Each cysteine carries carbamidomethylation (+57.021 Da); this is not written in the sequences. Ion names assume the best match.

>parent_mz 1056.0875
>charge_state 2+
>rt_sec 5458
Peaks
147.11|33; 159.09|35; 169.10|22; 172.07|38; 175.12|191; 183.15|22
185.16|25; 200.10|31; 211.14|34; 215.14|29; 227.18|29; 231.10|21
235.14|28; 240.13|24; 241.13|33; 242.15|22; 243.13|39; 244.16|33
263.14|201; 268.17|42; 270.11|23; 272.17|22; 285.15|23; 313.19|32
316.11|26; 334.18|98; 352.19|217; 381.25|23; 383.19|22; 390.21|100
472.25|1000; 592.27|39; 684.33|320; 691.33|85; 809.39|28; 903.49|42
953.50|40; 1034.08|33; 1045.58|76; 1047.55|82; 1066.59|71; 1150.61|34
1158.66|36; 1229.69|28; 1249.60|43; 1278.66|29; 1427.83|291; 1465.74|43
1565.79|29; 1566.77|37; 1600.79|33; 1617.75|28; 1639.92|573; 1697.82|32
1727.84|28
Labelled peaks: y1 at 175.12, internal LP-CO at 183.15, internal LP at 211.14, b2-NH3 at 241.13, internal LQ at 242.15, internal PDG at 270.11, internal PDGL at 383.19, b4 at 472.25, b6 at 684.33, b9 at 953.50, y8 at 1045.58, b10 at 1066.59, y9 at 1158.66, y12 at 1427.83, y14 at 1639.92
Call: TRVDPDGLVLPYLQQLQR
ID confidence: highly likely, 90%
Mods: none
Mass error: +3.3 ppm
Backbone bonds with an ion: 5 of 17
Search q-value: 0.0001
Observed mass: 2110.160 Da
Order taken from the database: T1-D4, P5-D6, G7-V9, P11-Q17

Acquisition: The sample comes from Myxococcus xanthus DK 1622. Recorded for this sample: strain: DK1622 derivative. Protein cleavage by trypsin. The experiment used Q Exactive as its mass spectrometer.